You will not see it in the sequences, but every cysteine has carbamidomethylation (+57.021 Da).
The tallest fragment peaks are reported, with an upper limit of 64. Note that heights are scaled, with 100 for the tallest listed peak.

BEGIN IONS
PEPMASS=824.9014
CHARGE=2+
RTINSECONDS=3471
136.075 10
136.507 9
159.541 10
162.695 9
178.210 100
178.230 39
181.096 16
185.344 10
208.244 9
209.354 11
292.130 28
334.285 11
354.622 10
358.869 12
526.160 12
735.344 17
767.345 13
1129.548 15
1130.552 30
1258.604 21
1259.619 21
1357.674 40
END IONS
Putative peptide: YQVEYDAYK[GG]LSR - highly likely, 90%
Modifications: a diglycine remnant of ubiquitin on K9
Calculated mass: 1647.7893 Da
Intensity explained: 25%
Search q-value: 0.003
Order taken from the database: Y1-Q2, Y5-R12
Identified fragments: y10 at 1357.674, b2 at 292.130, y9 at 1258.604, y8 at 1129.548, immonium Y at 136.075

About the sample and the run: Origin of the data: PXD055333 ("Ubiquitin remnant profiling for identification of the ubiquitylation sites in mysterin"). In terms of species, the sample is from Homo sapiens. Recorded for this sample: strain: HEK293T; material: cells; genotype: mysterin RING finger and RZ finger mutant (H4014N/H4509A) overexpression; extract: K-ε-GG ubiquitin remnant peptide enrichment. Proteolytic enzyme: trypsin. Fragmentation was carried out by HCD, with Orbitrap Fusion Lumos as the instrument.